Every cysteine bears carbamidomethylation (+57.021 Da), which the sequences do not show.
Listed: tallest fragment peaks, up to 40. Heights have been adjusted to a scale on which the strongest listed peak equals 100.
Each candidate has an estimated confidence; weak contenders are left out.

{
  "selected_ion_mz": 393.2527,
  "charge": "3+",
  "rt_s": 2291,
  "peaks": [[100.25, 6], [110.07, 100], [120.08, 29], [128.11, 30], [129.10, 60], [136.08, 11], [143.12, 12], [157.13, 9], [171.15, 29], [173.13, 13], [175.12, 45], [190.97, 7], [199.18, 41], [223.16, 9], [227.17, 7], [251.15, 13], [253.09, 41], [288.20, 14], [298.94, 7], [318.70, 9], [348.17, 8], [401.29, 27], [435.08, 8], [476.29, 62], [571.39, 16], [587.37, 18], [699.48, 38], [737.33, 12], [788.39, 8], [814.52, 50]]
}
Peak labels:
y1: 175.12
y2: 288.20
y3: 401.29
y5: 571.39
y6: 699.48
y7: 814.52
y8 2+: 476.29
b2: 227.17
a2: 199.18
internal-LH-CO: 223.16
internal-LH: 251.15
internal-HD: 253.09
imm(H): 110.07
Candidate peptides:
* LLHDKGLLLR - 0.99
Formula: C54H96N16O13
Theoretical neutral mass: 1176.7343 Da
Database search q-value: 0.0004
Protein: NAD-dependent protein deacetylase sirtuin-3, mitochondrial (SIRT3, Q9NTG7)
Position in protein: 215-224
Organism: Homo sapiens
Measured neutral mass: 1176.736 Da
Order taken from the database: G6-L7

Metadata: Material from Homo sapiens was analysed. Conditions of this sample: run type: fraction series; material: kidney cortex biopsy, pooled; fraction: gel slice 17. Digested with trypsin. The measurements were made on Q Exactive HF.